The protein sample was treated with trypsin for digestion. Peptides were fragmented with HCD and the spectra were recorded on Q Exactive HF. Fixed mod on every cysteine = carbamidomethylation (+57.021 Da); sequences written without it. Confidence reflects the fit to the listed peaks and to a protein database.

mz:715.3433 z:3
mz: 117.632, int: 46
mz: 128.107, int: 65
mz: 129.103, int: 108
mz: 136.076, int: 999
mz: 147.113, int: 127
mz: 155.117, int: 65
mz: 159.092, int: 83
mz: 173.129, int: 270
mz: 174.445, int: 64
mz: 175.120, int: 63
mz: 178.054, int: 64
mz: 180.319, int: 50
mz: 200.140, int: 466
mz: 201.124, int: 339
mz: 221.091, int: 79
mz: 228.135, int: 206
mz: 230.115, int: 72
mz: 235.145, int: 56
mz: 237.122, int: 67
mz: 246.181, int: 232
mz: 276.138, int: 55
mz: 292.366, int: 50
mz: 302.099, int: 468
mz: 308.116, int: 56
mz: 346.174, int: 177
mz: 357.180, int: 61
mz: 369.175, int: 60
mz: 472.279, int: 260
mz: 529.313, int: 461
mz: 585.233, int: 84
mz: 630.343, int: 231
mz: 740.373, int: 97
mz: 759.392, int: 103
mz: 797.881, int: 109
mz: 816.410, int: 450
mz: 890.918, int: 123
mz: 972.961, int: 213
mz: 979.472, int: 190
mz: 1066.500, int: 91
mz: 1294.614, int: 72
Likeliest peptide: VTYWDGKSEVYGEGTPEVK
Estimated probability: 0.99
Modified residues: none
Calculated mass: 2143.0110 Da
Mass error: -1.3 ppm
Matched intensity: 60%
Bonds covered: 13 of 18
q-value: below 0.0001
Protein's organism: Liquorilactobacillus hordei
Marked peaks: [(136.08, "imm. Y"), (816.41, "y8"), (201.12, "b2"), (173.13, "a2"), (472.28, "y4"), (246.18, "y2"), (630.34, "y6"), (979.47, "y9"), (346.17, "b3-18"), (147.11, "y1"), (890.92, "y16^2"), (797.88, "y15^2"), (129.10, "y1-18"), (759.39, "y7"), (740.37, "y14^2"), (1066.50, "b9"), (159.09, "imm. W"), (221.09, "internal-YG"), (1294.61, "y12")]